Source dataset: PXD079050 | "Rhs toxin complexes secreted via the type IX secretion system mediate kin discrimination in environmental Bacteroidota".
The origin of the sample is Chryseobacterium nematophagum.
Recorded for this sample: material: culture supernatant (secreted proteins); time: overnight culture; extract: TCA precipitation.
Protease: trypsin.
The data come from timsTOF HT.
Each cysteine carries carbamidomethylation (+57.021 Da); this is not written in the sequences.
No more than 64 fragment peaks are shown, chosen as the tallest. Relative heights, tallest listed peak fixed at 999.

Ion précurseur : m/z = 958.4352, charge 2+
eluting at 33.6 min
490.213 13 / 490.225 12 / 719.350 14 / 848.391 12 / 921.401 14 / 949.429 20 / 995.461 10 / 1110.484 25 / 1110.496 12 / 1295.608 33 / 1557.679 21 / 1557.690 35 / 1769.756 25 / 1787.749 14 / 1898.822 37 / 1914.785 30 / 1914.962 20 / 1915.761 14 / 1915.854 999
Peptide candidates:
* GGMIMMGKDFENTYGHK - 90%
Mods: none
Bonds covered: 8 of 16
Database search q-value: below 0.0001
Organism: Chryseobacterium nematophagum
Residues the ladder does not order: G1-I4, G7-K8, N12-H16
Ions assigned:
490.213 13 "b5" / 490.225 12 "?" / 719.350 14 "y6" / 848.391 12 "y7" / 921.401 14 "b9" / 949.429 20 "parent-H2O^2+" / 995.461 10 "y8" / 1110.484 25 "y9" / 1110.496 12 "?" / 1295.608 33 "y11" / 1557.679 21 "y13" / 1557.690 35 "?" / 1769.756 25 "b16" / 1787.749 14 "?" / 1898.822 37 "?" / 1914.785 30 "?" / 1914.962 20 "?" / 1915.761 14 "?" / 1915.854 999 "parent"